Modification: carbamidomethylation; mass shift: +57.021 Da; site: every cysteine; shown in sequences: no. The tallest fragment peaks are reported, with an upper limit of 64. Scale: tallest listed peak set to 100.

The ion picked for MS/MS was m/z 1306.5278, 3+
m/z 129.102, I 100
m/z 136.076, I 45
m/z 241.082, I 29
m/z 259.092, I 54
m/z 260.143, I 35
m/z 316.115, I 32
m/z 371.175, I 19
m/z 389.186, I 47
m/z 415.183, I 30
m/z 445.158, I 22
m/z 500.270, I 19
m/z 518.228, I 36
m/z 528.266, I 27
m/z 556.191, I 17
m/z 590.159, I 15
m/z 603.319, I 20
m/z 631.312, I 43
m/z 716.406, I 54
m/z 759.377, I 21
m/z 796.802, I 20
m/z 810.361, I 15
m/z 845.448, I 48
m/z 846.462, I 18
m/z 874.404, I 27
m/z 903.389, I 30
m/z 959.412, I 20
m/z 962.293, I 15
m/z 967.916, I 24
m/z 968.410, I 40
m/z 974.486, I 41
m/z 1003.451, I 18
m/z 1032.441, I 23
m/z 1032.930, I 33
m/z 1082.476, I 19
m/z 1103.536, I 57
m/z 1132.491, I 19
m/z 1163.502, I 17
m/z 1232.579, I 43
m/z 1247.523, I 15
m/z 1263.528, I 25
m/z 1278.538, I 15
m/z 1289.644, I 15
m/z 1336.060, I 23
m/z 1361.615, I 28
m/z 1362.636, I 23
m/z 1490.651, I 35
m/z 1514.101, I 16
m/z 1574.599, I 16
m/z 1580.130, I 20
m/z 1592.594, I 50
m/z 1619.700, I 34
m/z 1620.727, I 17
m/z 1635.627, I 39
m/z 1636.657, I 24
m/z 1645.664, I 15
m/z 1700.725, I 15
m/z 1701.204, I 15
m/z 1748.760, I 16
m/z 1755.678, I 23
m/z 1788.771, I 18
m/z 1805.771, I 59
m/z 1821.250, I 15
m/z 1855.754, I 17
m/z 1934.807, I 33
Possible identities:
1) MKEEIQDEEDDDDYVEEGEEEEEEEEGGLRGEK - 0.99
Mods: none; Chemical formula: C157H237N39O76S; Calculated mass: 3916.5600 Da; Precursor error: +0.4 ppm; From protein: Acidic leucine-rich nuclear phosphoprotein 32 family member E (ANP32E, Q9BTT0); Species: Homo sapiens
Matched peaks: y1-H2O (129.102), y16 (1805.771), y10 (1103.536), y7 (716.406), internal EE (259.092), b13 (1592.594), y8 (845.448), b3 (389.186), imm(Y) (136.076), b5 (631.312), y11 (1232.579), y9 (974.486), y17²⁺+i (968.410), y28-NH3²⁺ (1635.627), b4 (518.228), b2 (260.143), y13 (1490.651), y14 (1619.700), y17 (1934.807), internal EEG (316.115), y16²⁺ (903.389), internal VEEG (415.183), internal EE-H2O (241.082), y12 (1361.615), b7 (874.404), y17²⁺ (967.916), b14 (1755.678), y18²⁺ (1032.441), y23²⁺ (1336.060), internal EEGE (445.158), b6 (759.377), a5 (603.319), y27²⁺ (1580.130), y17-NH3²⁺ (959.412), b13²⁺ (796.802), b3-H2O (371.175), internal KEEI (500.270), b9 (1132.491), b8 (1003.451), y16-NH3 (1788.771), y20²⁺ (1163.502), b13-H2O (1574.599), y15 (1748.760), y26-NH3²⁺ (1514.101), y14²⁺ (810.361), b10 (1247.523), y22²⁺ (1278.538)

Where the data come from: Taxonomy: Homo sapiens. Conditions of this sample: clinical group: histologically normal; time: adult; material: monocytes; extract: basic reversed-phase peptide fractionation; method: basic reversed-phase fractionation, LTQ Orbitrap Elite; fraction: 02. MS/MS fragmentation: HCD.